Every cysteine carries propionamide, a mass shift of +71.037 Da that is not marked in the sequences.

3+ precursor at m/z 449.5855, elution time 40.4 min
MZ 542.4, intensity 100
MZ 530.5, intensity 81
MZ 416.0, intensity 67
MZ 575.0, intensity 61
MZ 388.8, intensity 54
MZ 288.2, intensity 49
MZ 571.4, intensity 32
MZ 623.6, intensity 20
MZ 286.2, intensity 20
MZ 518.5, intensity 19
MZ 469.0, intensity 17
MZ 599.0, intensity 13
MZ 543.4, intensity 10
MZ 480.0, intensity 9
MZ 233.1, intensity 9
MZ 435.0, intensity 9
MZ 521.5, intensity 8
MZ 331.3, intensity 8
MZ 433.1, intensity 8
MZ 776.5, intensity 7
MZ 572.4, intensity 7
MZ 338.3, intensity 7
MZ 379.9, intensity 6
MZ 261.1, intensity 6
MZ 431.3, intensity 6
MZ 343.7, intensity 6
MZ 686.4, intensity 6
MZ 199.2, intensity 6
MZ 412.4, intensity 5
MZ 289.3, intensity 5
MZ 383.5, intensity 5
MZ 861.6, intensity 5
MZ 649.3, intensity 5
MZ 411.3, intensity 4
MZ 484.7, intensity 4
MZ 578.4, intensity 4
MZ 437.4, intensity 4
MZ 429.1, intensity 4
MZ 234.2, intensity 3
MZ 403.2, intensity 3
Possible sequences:
* TPLVLHDPADLR (high, 99%)
Modifications: none
Calculated mass: 1345.7354 Da
Error: -0.5 ppm
Intensity explained: 70%
Bonds covered: 10 of 11
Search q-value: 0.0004
Precursor neutral mass: 1345.735 Da
Residues whose order the peaks leave open: L11-R12
Fragment matches:
b2 199.2
y5 2+ 286.2
y2 288.2
b6 2+ 331.3
y6 2+ 343.7
b7-H2O 2+ 379.9
b7 2+ 388.8
y3 403.2
b4 411.3
y7 2+ 412.4
y11 3+ 416.0
b8 2+ 437.4
y8 2+ 469.0
y9 2+ 518.5
b10-H2O 2+ 521.5
b10 2+ 530.5
y5 571.4
y5 isotope 572.4
y10 2+ 575.0
y11 2+ 623.6
y6 686.4
b7 776.5

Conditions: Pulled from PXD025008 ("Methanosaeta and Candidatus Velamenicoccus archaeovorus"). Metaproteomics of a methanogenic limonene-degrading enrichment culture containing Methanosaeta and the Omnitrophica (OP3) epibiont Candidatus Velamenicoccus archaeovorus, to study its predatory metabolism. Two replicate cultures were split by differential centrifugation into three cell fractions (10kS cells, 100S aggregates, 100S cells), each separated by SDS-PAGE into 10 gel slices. Sample conditions: run type: fraction series; organism: Methanosaeta and Candidatus Velamenicoccus archaeovorus (enrichment culture); material: cells; medium: methanogenic medium with limonene as carbon source; fraction: gel slice 01. The protein sample was treated with trypsin for digestion. Mass spectrometer LTQ Orbitrap Velos, fragmentation CID. Fragments were measured at unit resolution, so match them within 0.5 m/z.